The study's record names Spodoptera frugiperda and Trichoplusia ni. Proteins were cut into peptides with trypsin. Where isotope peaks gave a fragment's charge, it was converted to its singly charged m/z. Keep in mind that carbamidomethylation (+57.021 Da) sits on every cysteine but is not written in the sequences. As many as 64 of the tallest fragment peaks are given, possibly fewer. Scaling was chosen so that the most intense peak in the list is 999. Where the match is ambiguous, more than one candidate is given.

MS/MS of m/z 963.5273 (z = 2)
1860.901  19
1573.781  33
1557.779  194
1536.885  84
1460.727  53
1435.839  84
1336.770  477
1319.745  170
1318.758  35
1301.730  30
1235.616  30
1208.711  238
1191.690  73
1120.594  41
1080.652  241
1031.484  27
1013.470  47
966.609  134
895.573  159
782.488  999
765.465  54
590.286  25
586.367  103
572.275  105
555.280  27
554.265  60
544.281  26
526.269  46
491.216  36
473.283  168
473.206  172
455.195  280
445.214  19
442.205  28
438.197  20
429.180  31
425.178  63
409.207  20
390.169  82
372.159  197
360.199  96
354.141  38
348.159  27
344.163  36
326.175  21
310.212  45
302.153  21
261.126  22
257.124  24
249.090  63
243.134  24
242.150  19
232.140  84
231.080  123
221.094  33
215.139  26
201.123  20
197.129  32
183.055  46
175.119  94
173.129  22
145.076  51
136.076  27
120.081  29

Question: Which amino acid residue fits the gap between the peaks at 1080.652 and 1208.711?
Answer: Delta = 128.059; match: glutamine (Q) (residue mass 128.059).

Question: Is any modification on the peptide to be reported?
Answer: Yes. The peptide carries the following: oxidation on M3.

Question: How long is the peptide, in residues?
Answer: Residue count: 17.

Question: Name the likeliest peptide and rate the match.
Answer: ELM(ox)TVQQNAIPVILQGR
How sure: almost certain

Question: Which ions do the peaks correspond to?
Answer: internal-TV-CO (173.129); y1+ (175.119); internal-PV (197.129); internal-TV (201.123); a2+ (215.139); internal-M(ox)T-CO (221.094); internal-M(ox)T-H2O (231.080); y2+ (232.140); internal-LQ (242.150); b2+ (243.134); internal-M(ox)T (249.090); internal-QQ (257.124); internal-LM(ox) (261.126); internal-IPV (310.212); internal-M(ox)TV (348.159); y3+ (360.199); b3-H2O+ (372.159); b3+ (390.169); internal-QQNA (442.205); b4-H2O+ (473.206); y4+ (473.283); b4+ (491.216); b5-H2O+ (572.275); y5+ (586.367); b5+ (590.286); y7-NH3+ (765.465); y7+ (782.488); y8+ (895.573); y9+ (966.609); b9-H2O+ (1013.470); b9+ (1031.484); y10+ (1080.652); y11-NH3+ (1191.690); y11+ (1208.711); y12-NH3+ (1319.745); y12+ (1336.770); y13+ (1435.839); y14+ (1536.885)

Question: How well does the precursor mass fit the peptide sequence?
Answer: Against the calculated m/z of 963.5275, the error is -0.2 ppm.

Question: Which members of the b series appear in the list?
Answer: b2, b3, b4, b5 and b9.